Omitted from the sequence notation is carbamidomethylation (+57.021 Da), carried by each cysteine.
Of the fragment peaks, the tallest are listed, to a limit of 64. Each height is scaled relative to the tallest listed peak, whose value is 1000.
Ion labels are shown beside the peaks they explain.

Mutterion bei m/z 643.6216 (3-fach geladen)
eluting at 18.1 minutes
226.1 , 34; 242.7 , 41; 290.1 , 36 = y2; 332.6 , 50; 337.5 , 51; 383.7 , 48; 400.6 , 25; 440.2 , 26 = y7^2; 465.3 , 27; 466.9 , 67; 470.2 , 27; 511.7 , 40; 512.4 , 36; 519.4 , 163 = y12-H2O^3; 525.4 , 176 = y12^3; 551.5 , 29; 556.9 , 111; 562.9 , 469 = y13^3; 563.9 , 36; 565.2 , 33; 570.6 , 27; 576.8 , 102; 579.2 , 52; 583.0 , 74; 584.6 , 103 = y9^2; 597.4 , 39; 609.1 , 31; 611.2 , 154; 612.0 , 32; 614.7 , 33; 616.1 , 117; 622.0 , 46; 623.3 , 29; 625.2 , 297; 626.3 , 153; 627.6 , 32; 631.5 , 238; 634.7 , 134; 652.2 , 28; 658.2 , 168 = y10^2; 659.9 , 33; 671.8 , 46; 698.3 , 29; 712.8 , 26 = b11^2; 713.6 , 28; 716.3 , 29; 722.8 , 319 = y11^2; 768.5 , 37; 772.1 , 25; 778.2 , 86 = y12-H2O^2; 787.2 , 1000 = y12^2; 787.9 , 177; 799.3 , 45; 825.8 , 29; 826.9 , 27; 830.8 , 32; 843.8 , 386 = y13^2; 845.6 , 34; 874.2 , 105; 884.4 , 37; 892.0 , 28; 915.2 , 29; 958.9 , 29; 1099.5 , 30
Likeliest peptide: EIIEEM[Oxidation]CEIM[Oxidation]NSKDR (firm, 99%)
Elemental formula: C76H129N21O31S3 | Theoretical neutral mass: 1927.8326 Da | Intensity explained: 49% | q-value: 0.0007 | Protein match: Purine operon repressor PurR (C8U37_10353, A0A2T5IPD0) | Residues: 82-96 | Taxon: Trichococcus patagoniensis | Observed mass: 1927.843 Da | Stretches of unproven order: E1-I2, C7-E8, I9-N11, S12-K13, D14-R15

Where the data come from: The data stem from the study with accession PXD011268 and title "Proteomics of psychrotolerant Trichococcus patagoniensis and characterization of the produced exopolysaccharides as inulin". This one is from Trichococcus patagoniensis. Sample conditions: strain: DSM 18806T; material: cells; treatment: growth at 0 °C; extract: French press lysate, in-gel tryptic digest; fraction: gel slice d. Peptides were produced with trypsin as the protease. The mass spectrometer used was LTQ Orbitrap, with CID as the fragmentation method. Low-resolution MS/MS; allow 0.5 m/z on fragment masses.